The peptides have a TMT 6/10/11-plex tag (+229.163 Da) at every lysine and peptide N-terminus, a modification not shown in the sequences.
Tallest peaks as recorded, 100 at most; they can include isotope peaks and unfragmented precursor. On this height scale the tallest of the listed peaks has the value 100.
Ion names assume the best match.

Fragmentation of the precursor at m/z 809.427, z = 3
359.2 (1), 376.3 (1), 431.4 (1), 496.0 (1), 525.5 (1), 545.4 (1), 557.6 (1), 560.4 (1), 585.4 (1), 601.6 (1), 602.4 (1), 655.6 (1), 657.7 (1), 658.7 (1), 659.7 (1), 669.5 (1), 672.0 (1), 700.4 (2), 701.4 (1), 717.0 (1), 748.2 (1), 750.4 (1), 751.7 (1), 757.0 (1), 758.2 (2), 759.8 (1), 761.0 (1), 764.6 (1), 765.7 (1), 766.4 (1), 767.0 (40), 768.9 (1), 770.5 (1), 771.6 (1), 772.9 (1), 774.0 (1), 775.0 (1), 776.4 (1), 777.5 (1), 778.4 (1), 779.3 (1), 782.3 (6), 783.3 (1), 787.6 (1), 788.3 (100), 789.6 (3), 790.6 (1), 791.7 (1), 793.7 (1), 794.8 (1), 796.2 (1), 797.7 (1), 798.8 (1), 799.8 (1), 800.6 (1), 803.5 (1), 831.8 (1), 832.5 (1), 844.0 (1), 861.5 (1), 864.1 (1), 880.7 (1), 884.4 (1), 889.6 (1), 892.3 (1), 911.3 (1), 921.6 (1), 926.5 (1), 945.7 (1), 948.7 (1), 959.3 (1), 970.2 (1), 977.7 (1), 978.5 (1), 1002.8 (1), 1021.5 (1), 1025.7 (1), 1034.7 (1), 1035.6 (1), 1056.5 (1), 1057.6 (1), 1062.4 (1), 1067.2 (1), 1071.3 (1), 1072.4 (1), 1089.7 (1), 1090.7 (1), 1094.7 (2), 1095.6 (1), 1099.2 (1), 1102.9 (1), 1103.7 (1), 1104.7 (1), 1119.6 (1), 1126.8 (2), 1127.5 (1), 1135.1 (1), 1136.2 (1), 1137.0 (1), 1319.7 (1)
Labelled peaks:
* 700.4 = b4
* 782.3 = y11-NH3^2+
* 701.4 = b4 isotope
Candidates:
  ELLDM[Oxidation]M[Oxidation]IAEEESLKER [60%]
Precursor neutral mass: 2425.259 Da

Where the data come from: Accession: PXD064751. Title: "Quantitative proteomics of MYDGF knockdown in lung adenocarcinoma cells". In terms of species, the sample is from Homo sapiens. Protein in TEABC, TCEP reduction, MMTS alkylation, trypsin digestion, TMT 6-plex labelling and pooling; SCX fractionation then nano reversed-phase C18 LC-MS/MS on an Orbitrap Fusion Lumos. Cleaved with trypsin. Recorded with CID fragmentation (instrument: Orbitrap Fusion Lumos). The fragment scans are low resolution (about ±0.5 m/z).